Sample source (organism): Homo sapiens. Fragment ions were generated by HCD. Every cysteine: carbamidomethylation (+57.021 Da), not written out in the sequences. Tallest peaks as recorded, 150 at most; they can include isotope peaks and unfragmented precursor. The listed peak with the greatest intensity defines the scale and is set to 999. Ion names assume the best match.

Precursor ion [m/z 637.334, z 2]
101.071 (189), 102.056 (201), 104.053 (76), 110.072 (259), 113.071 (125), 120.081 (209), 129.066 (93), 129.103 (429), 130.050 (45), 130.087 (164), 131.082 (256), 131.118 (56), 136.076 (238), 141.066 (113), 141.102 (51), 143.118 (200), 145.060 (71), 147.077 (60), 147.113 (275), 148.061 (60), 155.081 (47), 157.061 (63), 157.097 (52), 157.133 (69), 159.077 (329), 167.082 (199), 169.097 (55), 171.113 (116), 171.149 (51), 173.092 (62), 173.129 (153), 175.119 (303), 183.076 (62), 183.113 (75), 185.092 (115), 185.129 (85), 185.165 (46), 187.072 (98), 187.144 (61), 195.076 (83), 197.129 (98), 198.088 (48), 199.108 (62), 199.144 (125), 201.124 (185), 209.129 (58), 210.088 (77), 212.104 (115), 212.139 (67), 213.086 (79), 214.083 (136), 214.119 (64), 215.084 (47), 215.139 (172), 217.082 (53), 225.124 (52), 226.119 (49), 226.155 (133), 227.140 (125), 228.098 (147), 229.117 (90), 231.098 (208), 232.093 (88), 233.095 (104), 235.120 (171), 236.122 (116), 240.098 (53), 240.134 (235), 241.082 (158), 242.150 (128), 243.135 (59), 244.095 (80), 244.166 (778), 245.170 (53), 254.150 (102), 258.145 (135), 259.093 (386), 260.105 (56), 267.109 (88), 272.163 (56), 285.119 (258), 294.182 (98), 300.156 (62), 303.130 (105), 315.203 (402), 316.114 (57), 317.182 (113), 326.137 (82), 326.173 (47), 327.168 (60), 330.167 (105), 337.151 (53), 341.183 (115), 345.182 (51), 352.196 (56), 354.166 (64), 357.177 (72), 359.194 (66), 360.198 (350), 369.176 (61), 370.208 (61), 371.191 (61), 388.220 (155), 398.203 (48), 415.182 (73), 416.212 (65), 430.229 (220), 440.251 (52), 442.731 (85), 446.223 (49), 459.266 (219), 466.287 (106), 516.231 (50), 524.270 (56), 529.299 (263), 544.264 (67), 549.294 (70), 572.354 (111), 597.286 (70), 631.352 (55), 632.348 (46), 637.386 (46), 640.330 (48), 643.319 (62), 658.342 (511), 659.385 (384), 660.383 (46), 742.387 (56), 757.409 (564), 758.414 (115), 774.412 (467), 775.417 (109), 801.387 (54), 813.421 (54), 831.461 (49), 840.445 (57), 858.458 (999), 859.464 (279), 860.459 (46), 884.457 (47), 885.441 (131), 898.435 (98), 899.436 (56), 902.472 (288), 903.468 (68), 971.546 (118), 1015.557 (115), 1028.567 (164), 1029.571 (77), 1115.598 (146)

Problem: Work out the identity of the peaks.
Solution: 147.113 -> y1 +K | 244.166 -> y2 +P | 315.203 -> y3 +A | 430.229 -> y4 +D | 529.299 -> y5 +V | 658.342 -> y6 +E | 757.409 -> y7 +V | 858.458 -> y8 +T | 971.546 -> y9 +L | 1028.567 -> y10 +G | 1115.598 -> y11 +S | 159.077 -> b2 +AS | 303.130 -> b4 +SG | 416.212 -> b5 +L | 129.103 -> y1-H2O | 130.087 -> y1-NH3 | 226.155 -> y2-H2O | 227.140 -> y2-NH3 | 640.330 -> y6-H2O | 370.208 -> y7-H2O^2 | 840.445 -> y8-H2O | 549.294 -> y11-H2O^2 | 141.066 -> b2-H2O | 228.098 -> b3-H2O | 285.119 -> b4-H2O | 398.203 -> b5-H2O | 131.082 -> a2 | 388.220 -> a5 | 214.083 -> SSG-H2O internal | 232.093 -> SSG internal | 240.134 -> SGL-H2O internal | 254.150 -> GLT-H2O internal | 258.145 -> SGL internal | 272.163 -> GLT internal | 330.167 -> TVE internal | 359.194 -> SGLT internal | 415.182 -> EVDA internal | 102.056 -> imm. E | 215.084 -> SSG-H2O internal isotope | 245.170 -> y2 isotope | 758.414 -> y7 isotope | 859.464 -> y8 isotope | 1029.571 -> y10 isotope

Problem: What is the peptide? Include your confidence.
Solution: ASSGLTVEVDAPK (confident)